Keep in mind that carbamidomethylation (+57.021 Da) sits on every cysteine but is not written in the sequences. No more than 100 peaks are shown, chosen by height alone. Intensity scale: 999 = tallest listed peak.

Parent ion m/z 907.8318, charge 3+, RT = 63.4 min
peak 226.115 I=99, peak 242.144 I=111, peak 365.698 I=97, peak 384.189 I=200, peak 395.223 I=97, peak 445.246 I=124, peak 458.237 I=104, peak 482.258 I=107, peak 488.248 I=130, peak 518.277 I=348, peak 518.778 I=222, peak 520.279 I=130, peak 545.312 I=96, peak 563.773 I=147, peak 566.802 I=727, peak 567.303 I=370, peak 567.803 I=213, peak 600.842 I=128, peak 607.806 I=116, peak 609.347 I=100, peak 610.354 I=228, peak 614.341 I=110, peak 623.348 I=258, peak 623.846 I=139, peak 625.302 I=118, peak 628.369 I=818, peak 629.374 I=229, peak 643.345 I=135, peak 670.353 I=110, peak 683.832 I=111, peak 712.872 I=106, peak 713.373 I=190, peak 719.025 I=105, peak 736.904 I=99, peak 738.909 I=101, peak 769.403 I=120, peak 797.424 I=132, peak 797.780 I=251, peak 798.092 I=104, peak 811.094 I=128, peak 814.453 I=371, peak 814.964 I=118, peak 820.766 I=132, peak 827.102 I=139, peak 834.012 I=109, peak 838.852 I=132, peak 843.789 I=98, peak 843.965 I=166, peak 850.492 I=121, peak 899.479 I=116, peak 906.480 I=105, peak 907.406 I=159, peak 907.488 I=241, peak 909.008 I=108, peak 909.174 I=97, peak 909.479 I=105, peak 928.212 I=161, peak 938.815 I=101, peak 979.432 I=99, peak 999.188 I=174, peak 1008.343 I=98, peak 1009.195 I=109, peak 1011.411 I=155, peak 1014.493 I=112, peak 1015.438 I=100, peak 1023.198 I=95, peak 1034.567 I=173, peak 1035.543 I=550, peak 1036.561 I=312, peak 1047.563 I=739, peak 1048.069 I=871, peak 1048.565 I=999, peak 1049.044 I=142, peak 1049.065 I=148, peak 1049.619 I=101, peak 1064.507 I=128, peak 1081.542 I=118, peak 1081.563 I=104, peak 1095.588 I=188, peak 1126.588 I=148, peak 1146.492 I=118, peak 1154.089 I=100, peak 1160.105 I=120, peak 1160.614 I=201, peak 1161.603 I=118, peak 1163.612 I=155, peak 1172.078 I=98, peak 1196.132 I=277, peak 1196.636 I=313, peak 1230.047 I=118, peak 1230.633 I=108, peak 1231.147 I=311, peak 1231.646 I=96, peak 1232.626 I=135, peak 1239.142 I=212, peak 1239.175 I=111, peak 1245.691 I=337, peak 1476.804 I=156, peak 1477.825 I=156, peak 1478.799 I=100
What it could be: {"TLAHLEELQPLPQRPSPWPQASLL": 0.90}
Calculated mass: 2720.4650 Da
Organism: Homo sapiens
Measured neutral mass: 2720.474 Da
Peak identities: 1048.565 [b18++ 2nd isotope], 1048.069 [b18++ isotope], 628.369 [y6], 1047.563 [b18++], 566.802 [b10++], 1035.543 [b9], 814.453 [y7], 567.303 [b10++ isotope], 518.277 [b9++], 1245.691 [b11], 623.348 [b11++], 629.374 [y6 isotope], 610.354 [y6-H2O], 518.778 [b9++ isotope], 567.803 [b10++ 2nd isotope], 1239.142 [b22++], 1160.614 [b20++ isotope], 384.189 [internal-PQAS], 1095.588 [y10], 843.965 [y15++], 1476.804 [y13], 1049.065 [b18++ 3rd isotope], 623.846 [b11++ isotope], 797.424 [y7-NH3], 445.246 [b8-H2O++], 1160.105 [b20++], 899.479 [y16-NH3++], 614.341 [b11-H2O++], 738.909 [y13++]

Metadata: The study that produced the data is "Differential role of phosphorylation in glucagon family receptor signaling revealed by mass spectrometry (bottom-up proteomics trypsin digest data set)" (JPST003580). organism=Homo sapiens. The proteins had been digested by trypsin.